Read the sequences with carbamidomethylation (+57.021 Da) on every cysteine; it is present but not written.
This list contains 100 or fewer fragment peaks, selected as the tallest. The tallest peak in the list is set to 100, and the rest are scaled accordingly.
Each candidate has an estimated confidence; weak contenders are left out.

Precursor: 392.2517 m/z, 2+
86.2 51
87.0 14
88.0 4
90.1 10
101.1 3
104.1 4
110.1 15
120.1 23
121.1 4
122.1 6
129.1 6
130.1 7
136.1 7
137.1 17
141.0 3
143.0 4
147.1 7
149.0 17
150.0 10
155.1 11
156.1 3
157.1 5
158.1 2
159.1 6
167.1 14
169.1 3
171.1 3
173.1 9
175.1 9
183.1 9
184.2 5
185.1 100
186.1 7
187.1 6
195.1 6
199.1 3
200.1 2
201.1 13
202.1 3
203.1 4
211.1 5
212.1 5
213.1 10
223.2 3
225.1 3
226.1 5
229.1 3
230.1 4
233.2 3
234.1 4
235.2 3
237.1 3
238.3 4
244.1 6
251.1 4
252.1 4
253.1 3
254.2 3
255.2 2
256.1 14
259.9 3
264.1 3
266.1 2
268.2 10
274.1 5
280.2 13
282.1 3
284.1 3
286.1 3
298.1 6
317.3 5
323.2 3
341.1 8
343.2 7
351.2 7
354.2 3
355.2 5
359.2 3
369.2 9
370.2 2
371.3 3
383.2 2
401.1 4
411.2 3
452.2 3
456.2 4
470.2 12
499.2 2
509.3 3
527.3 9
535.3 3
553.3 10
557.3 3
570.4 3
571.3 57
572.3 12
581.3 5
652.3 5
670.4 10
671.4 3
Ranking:
1. LVTTALR(+10.01) (prob. 99%)
Chemical formula: C28[13C]6H64N6[15N]4O10; Precursor error: -0.1 ppm; Share of listed intensity explained: 36%; Bond coverage: 5 of 6; Precursor neutral mass: 782.489 Da; Residues whose order the peaks leave open: L6-R7
Peaks accounted for: {"y(1)-H2O": 167.1, "y(1) or a(2)": 185.1, "b(2)-H2O": 195.1, "b(2)": 213.1, "y(2)-H2O": 280.2, "y(2)": 298.1, "y(3)-H2O": 351.2, "y(3)": 369.2, "y(3) iso1": 370.2, "y(4)-H2O": 452.2, "y(4)": 470.2, "y(5)-H2O": 553.3, "y(5)": 571.3, "y(5) iso1": 572.3, "b(6)-H2O": 581.3, "y(6)-H2O": 652.3, "y(6)": 670.4, "y(6) iso1": 671.4}

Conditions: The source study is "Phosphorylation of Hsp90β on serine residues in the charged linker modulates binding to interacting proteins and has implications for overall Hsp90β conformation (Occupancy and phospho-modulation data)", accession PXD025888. Organism: Homo sapiens. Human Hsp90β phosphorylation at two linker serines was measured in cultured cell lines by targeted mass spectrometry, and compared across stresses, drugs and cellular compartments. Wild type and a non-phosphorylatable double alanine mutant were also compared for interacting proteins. MS instrument: Orbitrap Fusion. Expect fragment mass errors of up to 0.5 m/z.